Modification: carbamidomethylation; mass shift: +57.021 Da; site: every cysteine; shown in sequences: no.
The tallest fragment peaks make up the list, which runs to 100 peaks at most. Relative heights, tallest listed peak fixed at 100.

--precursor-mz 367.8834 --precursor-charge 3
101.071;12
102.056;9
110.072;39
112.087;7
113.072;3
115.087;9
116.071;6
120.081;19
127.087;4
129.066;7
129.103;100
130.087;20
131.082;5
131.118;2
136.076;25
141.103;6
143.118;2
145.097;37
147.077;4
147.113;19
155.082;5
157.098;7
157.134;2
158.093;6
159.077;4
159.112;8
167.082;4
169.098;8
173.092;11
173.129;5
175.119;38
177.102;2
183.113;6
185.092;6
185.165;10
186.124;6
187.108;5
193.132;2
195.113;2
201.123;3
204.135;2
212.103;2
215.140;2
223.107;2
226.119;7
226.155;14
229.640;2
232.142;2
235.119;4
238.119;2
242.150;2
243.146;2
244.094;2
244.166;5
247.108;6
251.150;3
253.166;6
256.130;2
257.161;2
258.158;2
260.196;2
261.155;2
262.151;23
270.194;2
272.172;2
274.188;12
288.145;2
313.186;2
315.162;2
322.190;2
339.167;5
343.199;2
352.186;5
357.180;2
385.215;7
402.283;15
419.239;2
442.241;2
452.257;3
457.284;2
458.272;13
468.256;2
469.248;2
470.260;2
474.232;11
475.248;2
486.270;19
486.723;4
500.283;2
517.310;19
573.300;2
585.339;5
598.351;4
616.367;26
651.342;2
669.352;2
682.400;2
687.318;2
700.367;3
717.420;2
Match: LRDTVDKVR
Confidence: 99%
Other possibilities: none close
Mods: none | Error: -1.7 ppm | Matched intensity: 26% | Cleavages seen: 7 of 8 | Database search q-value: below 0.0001 | Residues the ladder does not order: L1-R2
Assignments:
175.119  y1
274.188  y2
402.283  y3
517.310  y4
616.367  y5
717.420  y6
270.194  b2
385.215  b3
486.270  b4
585.339  b5
700.367  b6
158.093  y1-NH3
257.161  y2-NH3
193.132  y3-NH3 2+
500.283  y4-NH3
253.166  b2-NH3
127.087  b2-NH3 2+
468.256  b4-H2O
469.248  b4-NH3
458.272  a4
343.199  internal VDK
112.087  R-NH3 immonium

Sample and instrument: Species sampled: Neurospora crassa. Experimental condition: strain: FGSC 2489; genotype: wild type; medium: Vogel's salts, pre-grown on 2% sucrose; treatment: D-galacturonic acid + L-rhamnose; dose: 1 mM each; time: 2 minute. Digested with trypsin. Instrument | Q Exactive.